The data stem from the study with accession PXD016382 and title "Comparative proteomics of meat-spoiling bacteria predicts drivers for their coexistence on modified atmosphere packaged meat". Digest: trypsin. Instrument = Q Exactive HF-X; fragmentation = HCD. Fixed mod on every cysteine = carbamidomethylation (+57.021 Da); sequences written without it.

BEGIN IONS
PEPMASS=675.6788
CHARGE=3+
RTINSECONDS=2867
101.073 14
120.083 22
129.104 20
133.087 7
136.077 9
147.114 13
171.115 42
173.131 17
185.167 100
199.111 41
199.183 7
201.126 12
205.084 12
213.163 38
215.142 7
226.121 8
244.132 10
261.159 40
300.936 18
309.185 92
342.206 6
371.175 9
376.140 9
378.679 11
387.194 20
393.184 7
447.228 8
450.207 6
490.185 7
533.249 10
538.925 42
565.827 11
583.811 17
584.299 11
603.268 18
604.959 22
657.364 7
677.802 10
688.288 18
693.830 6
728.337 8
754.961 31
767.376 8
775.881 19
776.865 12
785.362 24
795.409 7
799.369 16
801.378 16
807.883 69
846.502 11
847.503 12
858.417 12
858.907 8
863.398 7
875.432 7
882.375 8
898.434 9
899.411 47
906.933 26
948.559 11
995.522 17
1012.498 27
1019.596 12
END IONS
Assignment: VLPTPMM[Oxidation]NIINGGSHADNK [0.80] / VLPTPM[Oxidation]MNIINGGSHADNK [0.20]
Protein: Enolase (eno, A0A2R7ZY60)
Protein positions: 141-159
Taxon: Carnobacterium divergens
Neutral mass: 2024.015 Da
Peak annotations (top candidate): 129.10 is y1-H2O; 147.11 is y1; 185.17 is a2; 213.16 is b2; 244.13 is y2-NH3; 261.16 is y2; 376.14 is PMM[Oxidation] internal; 393.18 is y8 2+; 447.23 is y4; 450.21 is y9 2+; 490.19 is PMM[Oxidation]N internal; 603.27 is PMM[Oxidation]NI internal; 604.96 is y17 3+; 688.29 is PTPMM[Oxidation]N internal; 693.83 is y13 2+; 728.34 is y7; 775.88 is y15-CH4SO 2+; 785.36 is y8; 799.37 is y15-NH3 2+; 807.88 is y15 2+; 858.42 is y16 2+; 882.38 is y9-NH3; 899.41 is y9; 906.93 is y17 2+; 995.52 is b9-H2O; 1012.50 is y10